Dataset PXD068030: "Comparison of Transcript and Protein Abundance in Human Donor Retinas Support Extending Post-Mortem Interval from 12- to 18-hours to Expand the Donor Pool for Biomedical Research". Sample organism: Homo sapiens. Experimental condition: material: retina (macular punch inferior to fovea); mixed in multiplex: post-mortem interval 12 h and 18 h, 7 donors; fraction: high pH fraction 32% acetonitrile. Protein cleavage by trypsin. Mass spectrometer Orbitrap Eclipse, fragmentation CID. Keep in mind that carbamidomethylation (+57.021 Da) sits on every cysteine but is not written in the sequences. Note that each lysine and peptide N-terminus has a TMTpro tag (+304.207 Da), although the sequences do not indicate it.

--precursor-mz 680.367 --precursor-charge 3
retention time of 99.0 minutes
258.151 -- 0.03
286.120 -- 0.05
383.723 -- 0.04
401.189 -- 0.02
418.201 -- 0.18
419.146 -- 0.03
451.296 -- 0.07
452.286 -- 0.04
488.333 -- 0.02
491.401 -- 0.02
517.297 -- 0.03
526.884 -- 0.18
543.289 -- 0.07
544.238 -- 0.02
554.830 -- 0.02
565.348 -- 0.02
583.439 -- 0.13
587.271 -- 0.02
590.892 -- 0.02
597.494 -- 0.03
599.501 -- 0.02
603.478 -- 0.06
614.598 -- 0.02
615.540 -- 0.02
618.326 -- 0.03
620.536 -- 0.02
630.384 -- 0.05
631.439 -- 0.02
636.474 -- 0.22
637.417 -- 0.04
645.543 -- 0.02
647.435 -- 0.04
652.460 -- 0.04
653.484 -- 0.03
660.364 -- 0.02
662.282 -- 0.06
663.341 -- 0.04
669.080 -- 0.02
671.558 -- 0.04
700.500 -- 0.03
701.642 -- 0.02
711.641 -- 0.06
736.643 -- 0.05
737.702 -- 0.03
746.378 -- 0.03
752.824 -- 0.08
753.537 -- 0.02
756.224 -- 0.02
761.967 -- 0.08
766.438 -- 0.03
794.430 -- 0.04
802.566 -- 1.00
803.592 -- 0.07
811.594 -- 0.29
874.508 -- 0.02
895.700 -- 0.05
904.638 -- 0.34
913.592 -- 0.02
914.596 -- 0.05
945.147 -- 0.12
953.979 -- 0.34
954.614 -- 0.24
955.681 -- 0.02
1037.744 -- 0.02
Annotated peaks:
| m/z | ion |
|---|---|
| 401.19 | y3-NH3 |
| 418.20 | y3 |
| 517.30 | y4 |
| 618.33 | y5 |
| 746.38 | y7 |
| 766.44 | b4 |
Candidates:
* ANYLSQALQAGTVWVN (85%)
PTMs: only the fixed ones; Formula: C86[13C]7H144N22[15N]2O27; Protein: Aldehyde dehydrogenase, mitochondrial (ALDH2, P05091); Residues: 456-471; Taxon: Homo sapiens; Precursor neutral mass: 2038.079 Da